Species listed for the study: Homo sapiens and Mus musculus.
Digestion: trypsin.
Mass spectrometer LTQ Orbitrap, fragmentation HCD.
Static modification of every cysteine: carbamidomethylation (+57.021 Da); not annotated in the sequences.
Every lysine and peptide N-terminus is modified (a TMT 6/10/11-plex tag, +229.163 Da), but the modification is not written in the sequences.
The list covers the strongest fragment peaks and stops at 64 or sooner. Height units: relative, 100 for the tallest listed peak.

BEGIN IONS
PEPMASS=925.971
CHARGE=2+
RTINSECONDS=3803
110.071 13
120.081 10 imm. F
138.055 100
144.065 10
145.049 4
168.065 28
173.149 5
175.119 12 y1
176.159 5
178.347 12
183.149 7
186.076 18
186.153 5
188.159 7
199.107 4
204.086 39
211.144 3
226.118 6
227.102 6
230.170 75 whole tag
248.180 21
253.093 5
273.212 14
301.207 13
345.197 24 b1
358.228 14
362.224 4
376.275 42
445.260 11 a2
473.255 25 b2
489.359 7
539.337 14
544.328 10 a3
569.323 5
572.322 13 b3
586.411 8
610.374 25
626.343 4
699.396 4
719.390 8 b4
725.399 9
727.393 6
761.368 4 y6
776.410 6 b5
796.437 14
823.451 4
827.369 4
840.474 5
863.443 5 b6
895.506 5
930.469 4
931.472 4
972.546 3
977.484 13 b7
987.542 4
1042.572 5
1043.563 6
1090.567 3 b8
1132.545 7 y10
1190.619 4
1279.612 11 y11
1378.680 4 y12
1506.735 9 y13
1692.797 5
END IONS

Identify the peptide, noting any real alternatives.
DQVFGSNLANLCQR
Confidence: confident, 99%